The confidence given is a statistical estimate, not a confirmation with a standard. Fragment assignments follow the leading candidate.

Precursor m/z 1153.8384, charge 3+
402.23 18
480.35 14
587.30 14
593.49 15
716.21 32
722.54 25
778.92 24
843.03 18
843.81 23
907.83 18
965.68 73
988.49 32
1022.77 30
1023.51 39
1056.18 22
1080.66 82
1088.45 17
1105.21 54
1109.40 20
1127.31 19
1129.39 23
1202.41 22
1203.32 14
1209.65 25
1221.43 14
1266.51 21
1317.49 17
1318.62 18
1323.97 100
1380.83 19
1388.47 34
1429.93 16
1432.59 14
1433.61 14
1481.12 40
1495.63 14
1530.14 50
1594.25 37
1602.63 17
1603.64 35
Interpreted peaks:
b2 402.23
b5^2+ 480.35
y5-98 587.30
b7^2+ 593.49
y6-98 716.21
b9^2+ 722.54
b10^2+ 778.92
b11^2+ 843.81
b12^2+ 907.83
b13^2+ 965.68
b14^2+ 1022.77
b15^2+ 1080.66
y18-17^2+ or y18-18^2+ 1129.39
y19^2+ or y10-98 1202.41
b17^2+ 1209.65
b18^2+ 1266.51
y11-98 1317.49
b19^2+ 1323.97
y21-98^2+ 1380.83
b20^2+ 1388.47
y21^2+ or b21-18^2+ 1429.93
y12-98 1432.59
y12-98 isotope 1433.61
y23-98^2+ 1481.12
b22^2+ 1495.63
y23^2+ or b23-98^2+ 1530.14
b24-98^2+ 1594.25
Peptide call: (tmt)-GDAEK(tmt)PEEELEEDDDEELDETLS(ph)ER (0.75); (tmt)-GDAEK(tmt)PEEELEEDDDEELDET(ph)LSER (0.20)
Protein match: Mitochondrial import receptor subunit TOM22 homolog (TOMM22, Q9NS69)
Protein positions: 23-47
Neutral mass: 3458.493 Da

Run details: In terms of species, the sample is from Homo sapiens. Sample details: strain: HEK293T; material: cells; extract: phosphopeptide enrichment (Fe-NTA); fraction: 2. The protease used was trypsin. Setup: Orbitrap Fusion Lumos, CID. MS2 resolution: low (0.5 m/z tolerance).